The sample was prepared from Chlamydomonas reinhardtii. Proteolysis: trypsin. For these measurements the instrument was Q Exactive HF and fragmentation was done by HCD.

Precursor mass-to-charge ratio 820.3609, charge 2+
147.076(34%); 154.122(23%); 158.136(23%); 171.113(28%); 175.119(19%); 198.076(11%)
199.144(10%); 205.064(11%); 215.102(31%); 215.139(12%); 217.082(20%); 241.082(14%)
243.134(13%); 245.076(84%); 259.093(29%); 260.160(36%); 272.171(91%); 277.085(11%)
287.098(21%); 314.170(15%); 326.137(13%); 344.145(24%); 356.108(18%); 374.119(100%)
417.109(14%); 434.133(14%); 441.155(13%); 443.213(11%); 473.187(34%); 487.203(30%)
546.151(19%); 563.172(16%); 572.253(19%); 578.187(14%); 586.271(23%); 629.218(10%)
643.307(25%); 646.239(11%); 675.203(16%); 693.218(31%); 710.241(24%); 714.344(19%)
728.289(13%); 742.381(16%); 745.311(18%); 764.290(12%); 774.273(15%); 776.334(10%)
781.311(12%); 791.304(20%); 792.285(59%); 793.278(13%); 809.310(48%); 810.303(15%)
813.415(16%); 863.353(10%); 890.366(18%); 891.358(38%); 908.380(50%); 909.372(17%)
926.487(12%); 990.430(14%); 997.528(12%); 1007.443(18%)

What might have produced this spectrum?
DNGM(+15.99)EFVVVDEELGA (prob. 0.99)

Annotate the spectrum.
{"147.076": "y2", "260.160": "y3", "287.098": "b3", "434.133": "b4", "563.172": "b5", "710.241": "b6", "809.310": "b7", "908.380": "b8", "1007.443": "b9", "417.109": "b4-NH3", "546.151": "b5-NH3", "693.218": "b6-NH3", "745.311": "b7-CH4SO", "791.304": "b7-H2O", "792.285": "b7-NH3", "890.366": "b8-H2O", "891.358": "b8-NH3", "990.430": "b9-NH3", "781.311": "a7", "314.170": "int VVD", "344.145": "int VDE", "356.108": "int DEE-H2O", "374.119": "int DEE", "443.213": "int VVDE", "473.187": "int VDEE", "487.203": "int DEEL"}

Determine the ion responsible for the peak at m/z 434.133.
m/z 434.133, ion b4, the first 4 residues (DNGM), charge 1+.

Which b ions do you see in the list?
b3, b4, b5, b6, b7, b8 and b9.

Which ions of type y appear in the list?
y2 and y3.